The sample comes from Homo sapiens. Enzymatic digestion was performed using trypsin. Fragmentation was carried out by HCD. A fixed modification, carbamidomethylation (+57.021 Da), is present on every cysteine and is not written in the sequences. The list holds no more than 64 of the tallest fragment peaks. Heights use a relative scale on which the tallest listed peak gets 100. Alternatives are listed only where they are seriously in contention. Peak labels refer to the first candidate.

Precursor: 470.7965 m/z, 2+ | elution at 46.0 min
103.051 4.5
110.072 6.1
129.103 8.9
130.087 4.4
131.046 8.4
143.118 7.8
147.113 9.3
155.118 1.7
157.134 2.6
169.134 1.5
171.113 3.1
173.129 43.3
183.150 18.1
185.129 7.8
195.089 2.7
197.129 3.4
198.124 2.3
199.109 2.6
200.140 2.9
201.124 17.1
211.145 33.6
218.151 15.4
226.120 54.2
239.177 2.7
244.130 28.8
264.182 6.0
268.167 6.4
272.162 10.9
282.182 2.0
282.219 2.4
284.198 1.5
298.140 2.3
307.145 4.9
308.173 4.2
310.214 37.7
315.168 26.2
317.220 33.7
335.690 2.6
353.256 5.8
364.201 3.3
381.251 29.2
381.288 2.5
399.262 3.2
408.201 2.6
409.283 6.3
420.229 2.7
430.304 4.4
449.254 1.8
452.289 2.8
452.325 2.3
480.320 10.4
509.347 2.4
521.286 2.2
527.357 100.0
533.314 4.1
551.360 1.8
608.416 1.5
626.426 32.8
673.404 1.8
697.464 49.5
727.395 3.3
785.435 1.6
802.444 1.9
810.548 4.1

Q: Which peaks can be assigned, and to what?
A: 527.357 is y5, 226.120 is b2-H2O, 697.464 is y7, 310.214 is int VPI, 317.220 is y3, 211.145 is int PI, 626.426 is y6, 381.251 is int LAVP, 244.130 is b2, 315.168 is b3, 183.150 is int PI-CO, 201.124 is y2-NH3, 218.151 is y2, 147.113 is y1, 129.103 is y1-H2O, 131.046 is b1, 143.118 is int AV-CO, 185.129 is int LA, 268.167 is int AVP, 409.283 is int VPIV, 264.182 is y5²⁺, 103.051 is a1, 430.304 is y4, 130.087 is y1-NH3, 810.548 is y8, 197.129 is int VP, 171.113 is int AV, 200.140 is y2-H2O, 157.134 is int LA-CO, 169.134 is int VP-CO, 284.198 is int LAV

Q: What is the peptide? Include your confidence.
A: (carb)-SLAVPIVAK, confident, 99%